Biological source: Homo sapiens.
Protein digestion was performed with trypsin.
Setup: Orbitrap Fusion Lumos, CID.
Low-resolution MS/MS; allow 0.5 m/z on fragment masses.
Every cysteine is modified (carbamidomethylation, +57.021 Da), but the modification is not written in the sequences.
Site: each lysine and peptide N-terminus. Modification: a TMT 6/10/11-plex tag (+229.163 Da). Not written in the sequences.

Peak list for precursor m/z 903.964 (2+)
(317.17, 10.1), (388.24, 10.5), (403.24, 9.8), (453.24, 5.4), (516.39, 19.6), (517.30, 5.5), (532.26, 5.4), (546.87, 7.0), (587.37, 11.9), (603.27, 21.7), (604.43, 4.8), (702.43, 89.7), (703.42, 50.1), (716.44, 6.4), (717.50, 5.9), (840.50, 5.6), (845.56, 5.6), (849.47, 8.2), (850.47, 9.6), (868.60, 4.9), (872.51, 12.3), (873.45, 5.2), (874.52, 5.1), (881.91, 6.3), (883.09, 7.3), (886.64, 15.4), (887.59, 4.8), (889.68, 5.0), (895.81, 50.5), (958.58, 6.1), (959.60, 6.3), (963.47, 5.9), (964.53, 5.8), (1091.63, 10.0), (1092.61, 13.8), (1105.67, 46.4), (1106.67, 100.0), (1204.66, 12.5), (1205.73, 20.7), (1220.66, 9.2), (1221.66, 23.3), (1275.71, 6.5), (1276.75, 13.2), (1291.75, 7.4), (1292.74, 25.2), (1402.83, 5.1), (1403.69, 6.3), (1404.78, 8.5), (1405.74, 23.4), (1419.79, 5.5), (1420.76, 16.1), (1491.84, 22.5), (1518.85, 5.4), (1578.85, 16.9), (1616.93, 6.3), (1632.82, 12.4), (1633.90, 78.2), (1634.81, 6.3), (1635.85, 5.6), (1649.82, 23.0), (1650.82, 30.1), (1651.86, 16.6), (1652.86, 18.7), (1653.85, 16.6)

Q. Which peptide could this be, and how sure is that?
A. SAQADFNQLAELDR
Confidence: 0.99
Other possibilities: none

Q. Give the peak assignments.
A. 317.17 -> b1+, 388.24 -> b2+, 403.24 -> y3+, 516.39 -> b3+, 517.30 -> b3+ isotope, 532.26 -> y4+, 587.37 -> b4+, 603.27 -> y5+, 604.43 -> y5+ isotope, 702.43 -> b5+, 703.42 -> b5+ isotope, 716.44 -> y6+, 849.47 -> b6+, 895.81 -> p-NH3++, 958.58 -> y8+, 963.47 -> b7+, 1091.63 -> b8+, 1105.67 -> y9+, 1204.66 -> b9+, 1220.66 -> y10+, 1275.71 -> b10+, 1291.75 -> y11+, 1402.83 -> y12-NH3+, 1404.78 -> b11+, 1419.79 -> y12+, 1632.82 -> b13+